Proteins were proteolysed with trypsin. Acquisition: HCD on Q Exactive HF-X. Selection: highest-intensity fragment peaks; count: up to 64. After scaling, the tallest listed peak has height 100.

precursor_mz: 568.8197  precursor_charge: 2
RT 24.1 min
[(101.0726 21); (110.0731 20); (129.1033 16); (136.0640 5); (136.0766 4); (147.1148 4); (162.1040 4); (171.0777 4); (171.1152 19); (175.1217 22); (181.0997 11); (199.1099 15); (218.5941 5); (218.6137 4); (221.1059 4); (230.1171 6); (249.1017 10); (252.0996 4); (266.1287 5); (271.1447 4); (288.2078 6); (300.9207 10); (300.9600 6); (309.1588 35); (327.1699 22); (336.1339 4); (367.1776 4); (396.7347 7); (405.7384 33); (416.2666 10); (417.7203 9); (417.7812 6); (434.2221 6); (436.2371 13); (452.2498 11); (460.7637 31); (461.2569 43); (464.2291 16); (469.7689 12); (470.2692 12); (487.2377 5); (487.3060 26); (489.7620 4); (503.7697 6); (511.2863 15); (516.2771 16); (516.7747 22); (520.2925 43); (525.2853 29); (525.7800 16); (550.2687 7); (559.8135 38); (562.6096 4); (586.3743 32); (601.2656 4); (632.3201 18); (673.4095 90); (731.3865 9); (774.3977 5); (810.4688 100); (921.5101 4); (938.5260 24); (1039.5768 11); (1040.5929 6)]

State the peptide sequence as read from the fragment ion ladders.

The precursor ion (m/z 568.8197, charge 2+) has a neutral mass of 1135.625 Da.

y fragments, read from the C-terminus, starting with one water and one proton (19.018):
y1 175.1217: +156.1039 = R
y2 288.2078: +113.0861 = L/I
y3 416.2666: +128.0588 = Q
y4 487.3060: +71.0394 = A
y5 586.3743: +99.0683 = V
y6 673.4095: +87.0352 = S
y7 810.4688: +137.0593 = H
y8 938.5260: +128.0572 = Q
y9 1039.5768: +101.0508 = T
Remainder from the last y ion to MH+: 97.06 = P

Reading from the N-terminal end, the b series starts at a proton (1.007):
b2 199.1099: +198.1026 = a gap that could be P + T
b3 327.1699: +128.0600 = Q
b4 464.2291: +137.0592 = H

Result: PTQHSVAQLR, 1135.610 Da (calculated). The steps do not tell L from I, so the letters chosen there are not shown by the ladders.

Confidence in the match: secure
Peak identities: 101.07 Q immonium, 110.07 H immonium, 171.12 a2, 175.12 y1, 181.10 b2-H2O, 199.11 b2, 230.12 int TQ, 266.13 int QH, 288.21 y2, 309.16 b3-H2O, 327.17 b3, 367.18 int TQH, 396.73 y7-H2O²⁺, 405.74 y7²⁺, 416.27 y3, 436.24 a4, 460.76 y8-H2O²⁺, 461.26 y8-NH3²⁺, 464.23 b4, 469.77 y8²⁺, 470.27 y8²⁺+i, 487.31 y4, 511.29 y9-H2O²⁺, 520.29 y9²⁺, 559.81 precursor-H2O²⁺, 586.37 y5, 632.32 b6-H2O, 673.41 y6, 810.47 y7, 921.51 y8-NH3, 938.53 y8, 1039.58 y9